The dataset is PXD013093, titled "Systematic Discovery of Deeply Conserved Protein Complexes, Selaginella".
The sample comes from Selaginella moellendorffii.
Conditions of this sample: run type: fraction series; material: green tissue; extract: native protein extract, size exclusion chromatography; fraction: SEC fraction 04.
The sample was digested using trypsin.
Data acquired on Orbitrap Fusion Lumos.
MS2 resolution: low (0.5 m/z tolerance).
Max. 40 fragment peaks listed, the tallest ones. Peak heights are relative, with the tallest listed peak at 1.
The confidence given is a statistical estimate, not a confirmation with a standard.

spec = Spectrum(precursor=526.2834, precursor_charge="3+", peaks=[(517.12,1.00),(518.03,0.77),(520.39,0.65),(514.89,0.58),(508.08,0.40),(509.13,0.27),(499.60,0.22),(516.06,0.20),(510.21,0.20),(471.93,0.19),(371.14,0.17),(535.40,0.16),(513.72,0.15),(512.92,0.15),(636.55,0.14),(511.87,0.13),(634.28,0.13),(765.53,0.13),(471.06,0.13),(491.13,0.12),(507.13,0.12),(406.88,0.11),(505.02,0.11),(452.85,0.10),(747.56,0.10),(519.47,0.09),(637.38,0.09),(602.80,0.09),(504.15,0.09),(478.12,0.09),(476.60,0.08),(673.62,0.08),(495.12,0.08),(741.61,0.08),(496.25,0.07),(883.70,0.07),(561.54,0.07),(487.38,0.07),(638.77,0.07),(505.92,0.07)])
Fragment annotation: {"y5": 535.40, "y6 +T": 636.55, "y7 +E": 765.53, "b7": 741.61, "b7^2+": 371.14, "b8^2+ +A": 406.88, "b10-H2O^2+": 512.92, "p-H2O^3+": 520.39}
Proposed peptide: KDVNVNAAETPPPPK [0.90]
Modified residues: none
Chemical formula: C69H113N19O23
Calculated mass: 1575.8257 Da
Intensity explained: 21%
Backbone bonds with an ion: 4 of 14
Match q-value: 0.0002
Precursor neutral mass: 1575.828 Da
Residues whose order the peaks leave open: K1-A7, P11-K15